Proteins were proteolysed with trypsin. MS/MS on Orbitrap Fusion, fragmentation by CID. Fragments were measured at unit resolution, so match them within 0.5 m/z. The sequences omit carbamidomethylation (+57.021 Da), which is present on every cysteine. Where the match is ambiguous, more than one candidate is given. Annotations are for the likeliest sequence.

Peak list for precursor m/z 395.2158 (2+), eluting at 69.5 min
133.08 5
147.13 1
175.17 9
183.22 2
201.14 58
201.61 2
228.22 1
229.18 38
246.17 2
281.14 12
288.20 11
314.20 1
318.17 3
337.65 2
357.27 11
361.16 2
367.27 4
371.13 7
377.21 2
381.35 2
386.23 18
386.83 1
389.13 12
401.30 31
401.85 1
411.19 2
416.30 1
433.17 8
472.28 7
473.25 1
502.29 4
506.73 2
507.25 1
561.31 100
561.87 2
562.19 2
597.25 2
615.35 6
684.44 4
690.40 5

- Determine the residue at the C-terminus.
  Arginine, i.e. R.

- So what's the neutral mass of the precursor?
  788.417 Da, where the mass equals 2 times (m/z − 1.00728).

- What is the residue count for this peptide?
  It has 7 residues.

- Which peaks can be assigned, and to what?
  175.17 (y1), 288.20 (y2), 318.17 (b3), 371.13 (b4-H2O), 386.23 (precursor-H2O^2), 389.13 (b4), 401.30 (y3), 472.28 (y4), 473.25 (y4+i), 502.29 (b5), 615.35 (b6)

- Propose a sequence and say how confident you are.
  (+42.01)-MSGALLR - 95%

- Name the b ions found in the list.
  b3, b4, b5 and b6.

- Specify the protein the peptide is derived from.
  persulfide dioxygenase (AB1Y20_010836, A0AB34ITX4), residues 1 to 7.

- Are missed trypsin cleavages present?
  Zero missed sites.

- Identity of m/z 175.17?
  That's y1 at m/z 175.17, in other words the last residue (R), charge 1+.